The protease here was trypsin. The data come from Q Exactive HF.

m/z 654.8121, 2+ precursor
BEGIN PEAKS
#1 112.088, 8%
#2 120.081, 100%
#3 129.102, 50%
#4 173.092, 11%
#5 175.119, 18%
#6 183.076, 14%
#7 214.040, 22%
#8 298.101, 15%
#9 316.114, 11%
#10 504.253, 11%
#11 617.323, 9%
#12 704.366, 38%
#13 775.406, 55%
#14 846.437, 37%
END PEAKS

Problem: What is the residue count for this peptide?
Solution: Its length is 13 residues.

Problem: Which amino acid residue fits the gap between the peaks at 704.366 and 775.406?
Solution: Peak-to-peak difference 71.040; matches alanine (A), residue mass 71.037.

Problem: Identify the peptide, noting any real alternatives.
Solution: {"EADFAASLSGGQR": "99%"}

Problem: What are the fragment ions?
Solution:
175.12 y1
504.25 y5
704.37 y7
775.41 y8
846.44 y9
316.11 b3
183.08 b2-H2O
298.10 b3-H2O
173.09 a2
112.09 imm(R-NH3)
120.08 imm(F)

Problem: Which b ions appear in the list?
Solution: b3.